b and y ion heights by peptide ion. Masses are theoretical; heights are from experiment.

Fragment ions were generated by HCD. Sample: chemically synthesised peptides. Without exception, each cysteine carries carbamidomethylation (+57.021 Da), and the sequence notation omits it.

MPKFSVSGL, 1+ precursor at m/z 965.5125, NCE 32
229.1005 21 b2+
357.1955 70 b3+
375.2238 4 y4+
504.2639 100 b4+
591.2960 52 b5+
609.3243 11 y6+
690.3643 87 b6+
737.4192 35 y7+
777.3964 41 b7+
834.4720 42 y8+

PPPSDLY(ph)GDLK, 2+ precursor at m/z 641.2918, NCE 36
147.1128 60 y1+
195.1128 19 b2+
260.1969 100 y2+
375.2238 3 y3+
432.2453 11 y4+
494.2245 13 b5+
544.2390 45 y9++
592.7654 90 y10++
607.3086 5 b6+
675.2750 15 y5+
788.3590 23 y6+
850.3383 1 b7+
903.3859 16 y7+
990.4180 33 y8+
1022.3867 25 b9+
1087.4707 65 y9+
1184.5234 10 y10+

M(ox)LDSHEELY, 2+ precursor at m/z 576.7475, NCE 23
182.0812 99 y1+
261.1267 14 b2+
295.1652 30 y2+
365.1472 2 b6++
376.1537 4 b3+
424.2078 1 y3+
429.6685 50 b7++
486.2106 62 b8++
553.2504 1 y4+
600.2446 3 b5+
690.3093 2 y5+
729.2872 6 b6+
777.3414 6 y6+
858.3298 81 b7+
892.3683 28 y7+
971.4139 100 b8+
1005.4524 6 y8+

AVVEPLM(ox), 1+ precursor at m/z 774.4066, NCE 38
166.0532 60 y1+
171.1128 19 b2+
270.1812 17 b3+
279.1373 29 y2+
376.1901 100 y3+
399.2238 6 b4+
496.2766 4 b5+
505.2327 4 y4+

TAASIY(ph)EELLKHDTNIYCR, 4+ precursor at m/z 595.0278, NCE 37
173.0921 100 b2+
175.1190 18 y1+
244.1292 13 b3+
331.1612 2 b4+
335.1496 17 y2+
498.2129 66 y3+
539.7404 51 y8++
603.7878 30 y9++
611.2970 26 y4+
645.2886 3 y14+++
660.3299 24 y10++
682.9833 15 y15+++
711.9940 8 y16+++
716.8719 18 y11++
718.8447 4 b12++
725.3399 29 y5+
781.3932 17 y12++
826.3876 47 y6+
845.9145 24 y13++
941.4146 57 y7+
967.4293 79 y14++
1023.9714 7 y15++
1067.4874 8 y16++
1078.4735 71 y8+
1206.5684 27 y9+
1319.6525 9 y10+

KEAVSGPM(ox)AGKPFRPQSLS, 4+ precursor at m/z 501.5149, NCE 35
106.0499 100 y1+
219.1339 8 y2+
258.1448 14 b2+
329.1819 13 b3+
335.1819 8 b7++
408.6996 4 b8++
428.2504 20 b4+
466.2534 7 y8++
477.9186 13 y13+++
515.2824 11 b5+
531.2773 9 y5+
566.6312 9 b16+++
572.3038 62 b6+
585.3028 5 b12++
594.3302 11 y11++
595.6419 58 b17+++
633.3366 9 b18+++
667.8479 17 y12++
687.3784 4 y6+
716.3743 8 y13++
736.8876 4 b14++
785.4139 5 b15++
788.4011 5 y15++
816.3920 7 b8+
887.4291 5 b9+
892.9592 11 b17++
931.4996 33 y8+
944.4506 7 b10+